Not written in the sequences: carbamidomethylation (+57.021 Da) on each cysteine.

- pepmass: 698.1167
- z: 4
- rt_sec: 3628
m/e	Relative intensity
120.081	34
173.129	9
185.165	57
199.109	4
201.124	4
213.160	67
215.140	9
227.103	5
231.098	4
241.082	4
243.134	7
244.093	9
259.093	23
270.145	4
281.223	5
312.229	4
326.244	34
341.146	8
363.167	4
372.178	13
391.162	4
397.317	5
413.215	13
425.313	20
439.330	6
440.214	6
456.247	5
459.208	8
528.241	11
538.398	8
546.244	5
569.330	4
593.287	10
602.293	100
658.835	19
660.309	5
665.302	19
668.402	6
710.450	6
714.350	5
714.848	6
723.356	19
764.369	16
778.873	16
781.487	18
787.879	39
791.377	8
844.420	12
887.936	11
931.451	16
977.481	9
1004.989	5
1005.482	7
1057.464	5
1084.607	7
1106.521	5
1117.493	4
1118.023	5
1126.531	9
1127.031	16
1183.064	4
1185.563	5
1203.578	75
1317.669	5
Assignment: VLIVLN(deam)GAFSSIEEIPENVVHDHEK
Confidence: 99%
Modified residues: deamidation on N6 | Error: +3.4 ppm | Backbone bonds with an ion: 19 of 24 | Organism: Homo sapiens | Residues the ladder does not order: V1-L2, N6-G7, N18-V19, H23-K25
Fragment ions: 413.22 y3, 528.24 y4, 665.30 y5, 764.37 y6, 977.48 y8, 1106.52 y9, 1203.58 y10, 602.29 y10^2, 658.84 y11^2, 723.36 y12^2, 787.88 y13^2, 844.42 y14^2, 887.94 y15^2, 931.45 y16^2, 1004.99 y17^2, 1126.53 y20^2, 1183.06 y21^2, 213.16 b2, 326.24 b3, 425.31 b4, 538.40 b5, 710.45 b7, 781.49 b8, 1185.56 y10-H2O, 593.29 y10-H2O^2, 714.35 y12-H2O^2, 714.85 y12-NH3^2, 778.87 y13-H2O^2, 1118.02 y20-NH3^2, 1084.61 b11-H2O, 185.17 a2, 397.32 a4, 173.13 internal SI-CO, 199.11 internal PE-CO, 201.12 internal SI, 215.14 internal IE-CO, 227.10 internal PE, 231.10 internal EE-CO, 241.08 internal EE-H2O, 243.13 internal IE, 244.09 internal EN, 259.09 internal EE, 341.15 internal PEN, 363.17 internal GAFS, 372.18 internal IEE, 391.16 internal N(deam)GAF, 439.33 internal LIVL, 440.21 internal PENV, 459.21 internal SIEE, 120.08 imm(F), 1005.48 y17^2 iso1, 1127.03 y20^2 iso1

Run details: The sample was prepared from Homo sapiens. enzyme=trypsin. These are HCD spectra.